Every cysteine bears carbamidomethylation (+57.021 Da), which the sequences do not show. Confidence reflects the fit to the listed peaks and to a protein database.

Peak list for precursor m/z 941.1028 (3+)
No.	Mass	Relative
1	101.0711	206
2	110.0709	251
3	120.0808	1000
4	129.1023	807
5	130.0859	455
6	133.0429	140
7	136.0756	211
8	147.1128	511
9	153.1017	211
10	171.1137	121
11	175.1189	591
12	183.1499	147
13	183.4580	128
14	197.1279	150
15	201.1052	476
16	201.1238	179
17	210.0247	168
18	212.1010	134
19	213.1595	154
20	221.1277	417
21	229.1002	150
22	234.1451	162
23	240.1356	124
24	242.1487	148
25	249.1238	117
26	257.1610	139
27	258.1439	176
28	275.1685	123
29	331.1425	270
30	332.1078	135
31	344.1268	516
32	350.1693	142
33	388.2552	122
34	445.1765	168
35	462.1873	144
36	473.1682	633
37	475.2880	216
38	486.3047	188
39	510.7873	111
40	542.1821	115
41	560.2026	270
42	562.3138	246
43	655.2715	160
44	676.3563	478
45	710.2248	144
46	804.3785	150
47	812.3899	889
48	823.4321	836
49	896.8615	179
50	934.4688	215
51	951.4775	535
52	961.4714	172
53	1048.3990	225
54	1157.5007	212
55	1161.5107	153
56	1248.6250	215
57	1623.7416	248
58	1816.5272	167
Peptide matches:
#1 TFTTNDSDTTIPMDESLQFNSSLQK with an M+1 precursor [strong]
Modifications: none
Calculated mass: 2819.2807 Da
Share of listed intensity explained: 67%
Bond coverage: 11 of 24
Measured neutral mass: 2820.287 Da (M+1 peak)
Order not fixed by the main ion series: T1-F2, T4-I11, P12-L17
Labelled peaks: 120.0808 immonium F, 812.3899 y14^2, 823.4321 y7, 129.1023 y1-18, 473.1682 internal-PMDE, 951.4775 y8, 344.1268 internal-PMD, 147.1128 y1, 676.3563 y6, 201.1052 internal-PM-28, 130.0859 y1-17, 221.1277 a2, 560.2026 internal-PMDES, 1623.7416 y14, 562.3138 y5, 475.2880 y4, 934.4688 y8-17, 101.0711 immonium Q, 201.1238 internal-SL, 258.1439 y2-17, 961.4714 y17-17^2, 229.1002 internal-PM, 242.1487 internal-LQ, 350.1693 b3, 257.1610 y2-18, 332.1078 internal-DES, 275.1685 y2, 388.2552 y3, 249.1238 b2

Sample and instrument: The material is from Homo sapiens. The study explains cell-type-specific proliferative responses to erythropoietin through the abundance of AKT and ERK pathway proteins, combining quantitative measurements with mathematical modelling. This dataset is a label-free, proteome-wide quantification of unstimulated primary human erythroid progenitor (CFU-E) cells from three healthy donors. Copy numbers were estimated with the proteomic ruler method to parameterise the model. Recorded for this sample: strain: primary erythroid progenitor (CFU-E) cells; material: whole cell lysate; clinical group: healthy donor; treatment: unstimulated, growth factor deprived; method: label-free LC-MS/MS, Q Exactive. Enzyme used for proteolysis: trypsin. Tandem mass spectra were obtained by HCD.